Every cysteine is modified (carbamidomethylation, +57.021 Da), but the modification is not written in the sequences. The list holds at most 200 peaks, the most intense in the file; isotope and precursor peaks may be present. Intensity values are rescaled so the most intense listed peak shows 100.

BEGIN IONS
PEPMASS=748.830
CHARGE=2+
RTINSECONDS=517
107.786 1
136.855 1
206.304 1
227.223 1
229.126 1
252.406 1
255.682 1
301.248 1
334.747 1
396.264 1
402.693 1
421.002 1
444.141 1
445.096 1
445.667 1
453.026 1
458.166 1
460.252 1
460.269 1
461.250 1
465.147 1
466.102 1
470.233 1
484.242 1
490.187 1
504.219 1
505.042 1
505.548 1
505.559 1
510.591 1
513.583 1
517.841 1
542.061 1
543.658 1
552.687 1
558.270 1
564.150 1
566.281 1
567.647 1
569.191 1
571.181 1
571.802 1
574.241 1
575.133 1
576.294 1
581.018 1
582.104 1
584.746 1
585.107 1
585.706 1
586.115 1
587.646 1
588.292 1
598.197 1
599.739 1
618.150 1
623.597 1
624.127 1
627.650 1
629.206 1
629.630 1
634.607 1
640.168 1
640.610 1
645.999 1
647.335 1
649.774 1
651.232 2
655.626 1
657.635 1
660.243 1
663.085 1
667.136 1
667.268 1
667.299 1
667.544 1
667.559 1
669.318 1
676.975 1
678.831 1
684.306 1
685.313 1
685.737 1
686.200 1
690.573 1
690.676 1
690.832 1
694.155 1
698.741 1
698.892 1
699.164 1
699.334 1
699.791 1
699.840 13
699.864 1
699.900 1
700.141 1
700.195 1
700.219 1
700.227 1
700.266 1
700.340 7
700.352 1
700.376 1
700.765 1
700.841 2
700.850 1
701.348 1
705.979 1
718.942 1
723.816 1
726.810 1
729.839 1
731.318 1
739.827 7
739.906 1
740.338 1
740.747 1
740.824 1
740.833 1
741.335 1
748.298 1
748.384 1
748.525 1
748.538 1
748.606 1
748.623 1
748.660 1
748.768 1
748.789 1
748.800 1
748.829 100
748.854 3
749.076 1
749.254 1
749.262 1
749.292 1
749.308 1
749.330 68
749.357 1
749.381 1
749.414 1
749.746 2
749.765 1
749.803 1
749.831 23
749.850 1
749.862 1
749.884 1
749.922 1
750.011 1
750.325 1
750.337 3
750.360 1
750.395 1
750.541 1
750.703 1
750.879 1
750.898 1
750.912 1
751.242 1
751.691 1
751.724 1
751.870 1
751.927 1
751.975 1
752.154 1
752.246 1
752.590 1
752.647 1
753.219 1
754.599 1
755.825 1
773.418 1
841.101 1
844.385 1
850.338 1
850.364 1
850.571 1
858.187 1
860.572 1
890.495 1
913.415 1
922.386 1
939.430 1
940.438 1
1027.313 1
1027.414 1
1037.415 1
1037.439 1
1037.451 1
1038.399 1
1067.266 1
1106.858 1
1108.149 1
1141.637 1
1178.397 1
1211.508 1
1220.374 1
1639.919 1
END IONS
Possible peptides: {"ERPSS[Phospho]REDTPSR": "50%", "ERPS[Phospho]SREDTPSR": "40%"}
Localization is not certain.
Protein match: Tight junction protein 2 (TJP2, Q9UDY2) | Position in protein: 437-448 | Neutral mass: 1495.645 Da
Explained peaks, taking the likeliest candidate: 460.252 is y4, 1027.414 is y8, 1211.508 is y10, 684.306 is y11^2, 470.233 is b4, 922.386 is b7, 1037.415 is b8, 939.430 is b8-98, 699.840 is precursor-98^2, 739.827 is precursor-18^2, 748.829 is precursor^2

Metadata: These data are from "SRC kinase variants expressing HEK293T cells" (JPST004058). The sample was obtained from Homo sapiens. Sample details: strain: HEK293T; material: cell lysate; extract: TiO2 phosphopeptide enrichment; genotype: GFP only (control). The protein sample was treated with trypsin for digestion.